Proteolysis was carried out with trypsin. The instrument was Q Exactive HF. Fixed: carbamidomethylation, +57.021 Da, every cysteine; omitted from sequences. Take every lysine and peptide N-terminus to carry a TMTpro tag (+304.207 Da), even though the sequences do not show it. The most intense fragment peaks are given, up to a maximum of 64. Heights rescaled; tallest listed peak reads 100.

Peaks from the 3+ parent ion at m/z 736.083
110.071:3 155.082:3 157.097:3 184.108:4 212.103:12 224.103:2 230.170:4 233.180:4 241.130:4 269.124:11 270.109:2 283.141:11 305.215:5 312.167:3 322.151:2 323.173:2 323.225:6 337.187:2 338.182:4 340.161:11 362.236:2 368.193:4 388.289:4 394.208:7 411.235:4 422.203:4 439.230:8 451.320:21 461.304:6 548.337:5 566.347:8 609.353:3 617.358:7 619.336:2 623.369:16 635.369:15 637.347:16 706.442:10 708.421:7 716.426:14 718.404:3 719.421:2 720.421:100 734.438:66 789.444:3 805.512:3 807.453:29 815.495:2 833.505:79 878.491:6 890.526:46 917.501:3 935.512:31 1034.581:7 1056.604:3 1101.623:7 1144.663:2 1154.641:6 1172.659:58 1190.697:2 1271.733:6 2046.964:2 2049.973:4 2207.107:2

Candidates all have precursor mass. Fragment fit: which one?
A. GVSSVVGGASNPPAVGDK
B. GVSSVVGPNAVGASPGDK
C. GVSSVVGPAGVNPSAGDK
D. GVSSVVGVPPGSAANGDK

B, that is, GVSSVVGPNAVGASPGDK. b and y ions that find a matching peak: 11 for A, 18 for B, 11 for C and 10 for D.

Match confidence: very strong, 99%
Peak labels: 155.08 is internal GP, 157.10 is internal VG, 184.11 is internal PN-CO, 212.10 is internal PN, 269.12 is internal GPN, 270.11 is internal PGD, 283.14 is internal PNA, 305.22 is tag ion, 340.16 is internal GPNA, 362.24 is b1, 368.19 is internal VGPN, 439.23 is internal PNAVG, 451.32 is y1, 461.30 is b2, 548.34 is b3, 566.35 is y2, 617.36 is b4-H2O, 623.37 is y3, 635.37 is b4, 706.44 is a5, 716.43 is b5-H2O, 720.42 is y4, 734.44 is b5, 789.44 is y5-H2O, 805.51 is a6, 807.45 is y5, 815.50 is b6-H2O, 833.51 is b6, 878.49 is y6, 890.53 is b7, 917.50 is y7-H2O, 935.51 is y7, 1034.58 is y8, 1101.62 is b9, 1144.66 is a10, 1154.64 is b10-H2O, 1172.66 is b10, 1271.73 is b11